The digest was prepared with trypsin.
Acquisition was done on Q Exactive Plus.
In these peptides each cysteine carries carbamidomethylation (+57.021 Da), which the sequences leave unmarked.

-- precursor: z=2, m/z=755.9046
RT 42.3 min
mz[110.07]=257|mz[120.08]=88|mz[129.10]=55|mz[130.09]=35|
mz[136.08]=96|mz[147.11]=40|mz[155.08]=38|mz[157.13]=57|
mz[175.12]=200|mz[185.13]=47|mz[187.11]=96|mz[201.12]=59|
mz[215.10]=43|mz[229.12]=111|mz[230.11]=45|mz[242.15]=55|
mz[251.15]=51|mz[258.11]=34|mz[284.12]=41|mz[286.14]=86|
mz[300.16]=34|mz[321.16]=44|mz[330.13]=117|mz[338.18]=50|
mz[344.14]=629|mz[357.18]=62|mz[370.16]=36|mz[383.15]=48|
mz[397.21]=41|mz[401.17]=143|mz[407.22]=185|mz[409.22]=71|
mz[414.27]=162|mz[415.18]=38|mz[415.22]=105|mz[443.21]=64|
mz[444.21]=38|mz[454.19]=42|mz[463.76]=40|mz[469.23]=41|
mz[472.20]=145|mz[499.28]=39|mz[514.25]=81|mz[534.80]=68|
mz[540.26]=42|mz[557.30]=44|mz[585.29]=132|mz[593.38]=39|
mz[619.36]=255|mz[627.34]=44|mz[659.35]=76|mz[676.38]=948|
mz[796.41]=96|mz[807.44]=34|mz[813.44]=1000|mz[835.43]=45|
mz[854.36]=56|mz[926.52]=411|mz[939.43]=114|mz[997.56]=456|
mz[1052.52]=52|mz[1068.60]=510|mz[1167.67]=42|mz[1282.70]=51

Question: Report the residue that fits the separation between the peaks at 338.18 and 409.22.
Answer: The observed gap, 71.04, agrees with the residue mass of alanine (A), 71.04.

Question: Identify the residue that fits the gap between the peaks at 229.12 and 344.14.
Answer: A gap of 115.02 fits aspartate (D), residue mass 115.03.

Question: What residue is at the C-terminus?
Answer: That is arginine (R).

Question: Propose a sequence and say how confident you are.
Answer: LDDVAALHGPIAYR, probability 0.99

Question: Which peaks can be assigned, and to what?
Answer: y1 (175.12), y2 (338.18), y3 (409.22), y5 (619.36), y6 (676.38), y7 (813.44), y7++ (407.22), y8 (926.52), y8++ (463.76), y9 (997.56), y9++ (499.28), y10 (1068.60), y10++ (534.80), y11 (1167.67), y12 (1282.70), b2 (229.12), b3 (344.14), b4 (443.21), b5 (514.25), b6 (585.29), b8 (835.43), y2-NH3 (321.16), y6-NH3 (659.35), y7-NH3 (796.41), a2 (201.12), a4 (415.22), a6 (557.30), a8 (807.44), internal GP (155.08), internal AL-CO (157.13), internal AL (185.13), internal DV-CO (187.11), internal DV (215.10), internal VAA (242.15), internal LH (251.15), internal DVA (286.14), internal DDV (330.13), internal DVAA (357.18), internal DDVA (401.17), H immonium (110.07), Y immonium (136.08)

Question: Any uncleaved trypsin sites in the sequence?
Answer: Zero missed sites.

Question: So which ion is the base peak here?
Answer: mz=813.44; ion=y7; description=the last 7 residues (HGPIAYR), charge 1+

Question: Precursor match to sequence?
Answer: Expected m/z 755.9043; deviation +0.4 ppm.

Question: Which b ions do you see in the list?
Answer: b2, b3, b4, b5, b6 and b8.